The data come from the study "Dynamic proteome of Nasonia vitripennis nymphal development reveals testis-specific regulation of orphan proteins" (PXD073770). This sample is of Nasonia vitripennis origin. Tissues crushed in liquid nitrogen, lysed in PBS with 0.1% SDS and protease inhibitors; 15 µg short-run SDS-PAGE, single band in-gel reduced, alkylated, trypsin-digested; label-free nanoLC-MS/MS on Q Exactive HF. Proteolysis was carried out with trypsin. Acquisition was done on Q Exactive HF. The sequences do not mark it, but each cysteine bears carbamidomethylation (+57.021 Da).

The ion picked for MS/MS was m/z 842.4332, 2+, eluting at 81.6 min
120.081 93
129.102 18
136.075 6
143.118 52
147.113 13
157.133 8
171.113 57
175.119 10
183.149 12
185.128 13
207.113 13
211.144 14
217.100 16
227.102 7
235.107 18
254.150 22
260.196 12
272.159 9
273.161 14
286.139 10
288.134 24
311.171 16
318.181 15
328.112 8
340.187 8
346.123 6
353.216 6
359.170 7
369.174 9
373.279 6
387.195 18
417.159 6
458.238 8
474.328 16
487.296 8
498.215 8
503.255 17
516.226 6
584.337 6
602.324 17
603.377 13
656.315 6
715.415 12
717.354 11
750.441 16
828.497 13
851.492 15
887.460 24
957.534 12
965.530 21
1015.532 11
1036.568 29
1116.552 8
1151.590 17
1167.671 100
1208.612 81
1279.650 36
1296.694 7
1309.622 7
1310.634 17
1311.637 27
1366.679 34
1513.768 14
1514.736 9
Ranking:
#1 AVFSAGDANTFETLLK, probability 99%
Formula: C76H118N18O25
Share of listed intensity explained: 50%
Bond coverage: 14 of 15
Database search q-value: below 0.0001
Residues whose order the peaks leave open: A1-V2
Ion assignments: [(120.081, "immonium F"), (129.102, "y1-H2O"), (143.118, "a2"), (147.113, "y1"), (171.113, "b2"), (207.113, "FS-CO internal"), (235.107, "FS internal"), (260.196, "y2"), (318.181, "b3"), (373.279, "y3"), (458.238, "b5-H2O"), (474.328, "y4"), (603.377, "y5"), (750.441, "y6"), (851.492, "y7"), (965.530, "y8"), (1036.568, "y9"), (1151.590, "y10"), (1208.612, "y11"), (1279.650, "y12"), (1366.679, "y13")]
Looks chimeric with: AVDTEPLELLVAQER, charge 2, m/z 841.95; its peaks: y1 175.119, b3 286.139, y4 503.255, b5 516.226, y5 602.324, y7 828.497, y8 957.534, y10 1167.671